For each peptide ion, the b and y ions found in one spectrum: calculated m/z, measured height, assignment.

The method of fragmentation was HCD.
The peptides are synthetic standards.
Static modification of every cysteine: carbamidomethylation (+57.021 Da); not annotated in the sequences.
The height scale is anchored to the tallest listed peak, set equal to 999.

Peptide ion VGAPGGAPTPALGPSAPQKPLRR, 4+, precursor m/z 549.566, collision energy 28
BEGIN PEAKS
603.857 / 999 y11++
575.346 / 765 y10++
496.632 / 507 y14+++
660.399 / 369 y12++
744.444 / 360 y14++
383.900 / 209 y10+++
656.709 / 193 y20+++
876.457 / 170 b11
510.267 / 155 b7
708.367 / 147 b9
402.907 / 144 y11+++
695.917 / 139 y13++
157.097 / 107 b2
228.134 / 82 b3
843.494 / 73 y16++
526.820 / 63 y9++
440.602 / 54 y12+++
447.785 / 50 y7++
439.230 / 48 b6
562.665 / 38 y16+++
483.304 / 32 y8++
382.208 / 31 b5
794.968 / 22 y15++
175.119 / 20 y1
680.388 / 18 y21+++
1046.563 / 14 b13
607.320 / 13 b8
936.034 / 12 y19++
989.541 / 11 b12
907.523 / 8 y18++
674.381 / 8 b22+++
530.314 / 7 y15+++
541.357 / 6 y4
END PEAKS

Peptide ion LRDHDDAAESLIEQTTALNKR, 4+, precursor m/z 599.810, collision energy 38
BEGIN PEAKS
376.670 / 999 b6++
412.188 / 725 b7++
555.744 / 590 b10++
447.707 / 410 b8++
803.473 / 383 y7
702.426 / 380 y6
512.228 / 372 b9++
601.378 / 318 y5
530.341 / 222 y4
1060.575 / 202 y9
931.532 / 201 y8
175.119 / 184 y1
319.156 / 178 b5++
752.332 / 146 b6
522.278 / 139 b4
417.257 / 130 y3
823.369 / 110 b7
612.286 / 98 b11++
894.406 / 89 b8
587.333 / 77 y10++
530.791 / 76 y9++
261.643 / 74 b4++
637.305 / 70 b5
1223.565 / 64 b11
303.214 / 57 y2
1110.481 / 55 b10
1173.659 / 53 y10
385.219 / 52 b3
1023.449 / 49 b9
351.716 / 46 y6++
402.240 / 46 y7++
301.193 / 41 y5++
687.391 / 38 y12++
668.828 / 36 b12++
466.270 / 30 y8++
733.350 / 24 b13++
751.912 / 21 y13++
270.192 / 20 b2
787.431 / 19 y14++
265.674 / 16 y4++
643.875 / 13 y11++
1336.649 / 9 b12
END PEAKS

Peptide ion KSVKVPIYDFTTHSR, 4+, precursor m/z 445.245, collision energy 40
BEGIN PEAKS
175.119 / 999 y1
863.401 / 904 y7
601.305 / 897 y5
399.210 / 787 y3
748.374 / 785 y6
1026.464 / 775 y8
500.258 / 762 y4
262.151 / 531 y2
443.298 / 267 b4
315.203 / 253 b3
200.109 / 238 y3++
374.690 / 195 y6++
513.736 / 195 y8++
432.204 / 182 y7++
1139.548 / 171 y9
250.632 / 158 y4++
320.213 / 115 b6++
301.156 / 84 y5++
216.134 / 69 b2
END PEAKS

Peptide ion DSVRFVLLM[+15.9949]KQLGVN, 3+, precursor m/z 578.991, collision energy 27
BEGIN PEAKS
133.061 / 999 y1
817.457 / 615 b7
704.373 / 471 b6
930.541 / 298 b8
805.424 / 220 y7
801.955 / 212 b14++
1077.576 / 198 b9
752.421 / 162 b13++
658.388 / 161 y6
667.368 / 117 b11++
723.911 / 106 b12++
918.508 / 93 y8
459.758 / 93 y8++
352.690 / 73 b6++
605.304 / 73 b5
232.129 / 68 y2
409.232 / 63 b7++
766.953 / 54 y13++
458.236 / 51 b4
289.151 / 42 y3
465.774 / 42 b8++
717.419 / 25 y12++
539.292 / 23 b9++
402.235 / 23 y4
530.293 / 22 y5
1031.592 / 21 y9
1205.671 / 21 b10
203.066 / 18 b2
403.215 / 14 y7++
603.339 / 11 b10++
303.156 / 9 b5++
516.299 / 9 y9++
END PEAKS

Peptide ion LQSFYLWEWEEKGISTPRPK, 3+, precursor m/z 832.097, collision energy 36
BEGIN PEAKS
855.505 / 999 y8
242.150 / 771 b2
685.399 / 672 y6
497.319 / 521 y4
1112.642 / 491 y10
1427.764 / 455 y12
1241.685 / 413 y11
983.600 / 399 y9
147.113 / 272 y1
329.182 / 265 b3
1556.807 / 264 y13
871.947 / 203 y14++
714.386 / 198 y12++
244.166 / 176 y2
1010.020 / 160 y16++
928.489 / 150 y15++
798.483 / 149 y7
598.367 / 133 y5
1742.886 / 107 y14
1083.555 / 106 y17++
END PEAKS

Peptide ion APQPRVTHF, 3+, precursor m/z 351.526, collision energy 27
BEGIN PEAKS
491.267 / 999 y8++
756.415 / 954 y6
378.711 / 891 y6++
442.741 / 462 y7++
166.086 / 329 y1
303.145 / 119 y2
884.474 / 89 y7
169.097 / 67 b2
750.426 / 33 b7
503.261 / 24 y4
404.193 / 21 y3
END PEAKS

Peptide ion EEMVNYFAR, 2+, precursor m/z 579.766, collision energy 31
BEGIN PEAKS
670.331 / 999 y5
769.399 / 437 y6
900.440 / 435 y7
556.288 / 321 y4
259.092 / 290 b2
393.224 / 197 y3
246.156 / 109 y2
175.119 / 107 y1
390.133 / 73 b3
1029.482 / 30 y8
450.723 / 5 y7++
END PEAKS

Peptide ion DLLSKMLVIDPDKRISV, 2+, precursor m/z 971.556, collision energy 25
BEGIN PEAKS
814.478 / 999 y7
602.398 / 606 y5
1128.633 / 597 b10
1042.589 / 284 y9
900.522 / 281 b8
801.454 / 245 b7
929.505 / 243 y8
914.042 / 237 y16++
1340.713 / 205 b12
1013.606 / 200 b9
1141.658 / 177 y10
688.370 / 159 b6
800.958 / 153 y14++
869.500 / 148 b15++
913.016 / 134 b16++
1254.742 / 99 y11
757.442 / 94 y13++
812.958 / 93 b14++
429.234 / 82 b4
1385.782 / 78 y12
342.202 / 76 b3
857.500 / 58 y15++
557.329 / 56 b5
474.303 / 46 y4
693.395 / 35 y12++
229.118 / 33 b2
END PEAKS

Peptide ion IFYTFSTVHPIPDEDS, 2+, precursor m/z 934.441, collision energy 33
BEGIN PEAKS
562.199 / 999 y5
261.160 / 784 b2
1196.543 / 256 y11
772.336 / 230 y7
909.395 / 229 y8
1343.611 / 191 y12
1607.722 / 191 y14
1444.659 / 185 y13
424.223 / 109 b3
1109.511 / 97 y10
1193.599 / 90 b10
221.077 / 90 y2
1306.683 / 77 b11
1096.546 / 75 b9
525.271 / 63 b4
675.283 / 55 y6
106.050 / 43 y1
END PEAKS

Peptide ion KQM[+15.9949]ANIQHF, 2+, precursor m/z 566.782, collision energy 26
BEGIN PEAKS
484.243 / 999 b8++
830.419 / 777 b7
303.145 / 687 y2
876.403 / 236 y7
1004.462 / 193 y8
502.735 / 176 y8++
702.360 / 136 b6
431.204 / 101 y3
729.368 / 95 y6
544.288 / 90 y4
589.276 / 59 b5
658.331 / 54 y5
475.233 / 44 b4
257.161 / 34 b2
351.684 / 28 b6++
415.713 / 25 b7++
967.478 / 25 b8
404.196 / 25 b3
166.086 / 18 y1
END PEAKS

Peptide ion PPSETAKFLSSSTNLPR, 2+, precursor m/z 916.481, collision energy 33
BEGIN PEAKS
1121.595 / 999 y10
867.955 / 835 y16++
974.527 / 692 y9
861.442 / 607 y8
711.367 / 474 b7
1249.690 / 463 y11
1320.727 / 313 y12
1421.775 / 267 y13
411.187 / 251 b4
774.410 / 240 y7
272.172 / 204 y2
512.235 / 186 b5
583.272 / 169 b6
819.428 / 160 y15++
1637.849 / 73 y15
971.520 / 71 b9
175.119 / 64 y1
195.113 / 60 b2
858.436 / 58 b8
385.256 / 48 y3
282.145 / 47 b3
END PEAKS

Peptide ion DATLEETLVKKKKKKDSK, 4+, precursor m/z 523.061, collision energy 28
BEGIN PEAKS
635.058 / 999 y16+++
601.375 / 521 y15+++
563.680 / 347 y14+++
187.071 / 237 b2
234.145 / 191 y2
845.017 / 190 y14++
288.119 / 108 b3
780.496 / 74 y13++
520.666 / 74 y13+++
147.113 / 37 y1
715.974 / 37 y12++
658.737 / 34 y17+++
477.652 / 34 y12+++
608.909 / 28 y10++
665.451 / 21 y11++
619.367 / 20 b16+++
559.374 / 16 y9++
495.327 / 14 y8++
431.279 / 14 y7++
401.203 / 12 b4
443.970 / 10 y11+++
END PEAKS

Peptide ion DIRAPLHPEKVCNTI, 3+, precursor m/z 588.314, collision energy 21
BEGIN PEAKS
402.230 / 999 b7++
480.745 / 802 y8++
960.482 / 305 y8
803.452 / 291 b7
666.393 / 178 b6
132.102 / 147 y1
765.896 / 125 b13++
233.150 / 84 y2
549.274 / 80 y9++
628.859 / 59 b11++
708.874 / 47 b12++
515.277 / 31 b9++
385.219 / 25 b3
END PEAKS

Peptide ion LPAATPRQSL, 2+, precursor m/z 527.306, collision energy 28
BEGIN PEAKS
470.764 / 999 y9++
843.468 / 379 y8
772.431 / 222 y7
600.346 / 202 y5
701.394 / 146 y6
940.521 / 109 y9
211.144 / 89 b2
461.759 / 88 b9++
282.181 / 48 b3
353.218 / 36 b4
454.266 / 27 b5
219.134 / 7 y2
503.294 / 6 y4
351.201 / 5 y6++
922.510 / 5 b9
132.102 / 4 y1
835.478 / 4 b8
418.243 / 4 b8++
422.238 / 4 y8++
707.420 / 3 b7
300.677 / 2 y5++
347.193 / 2 y3
END PEAKS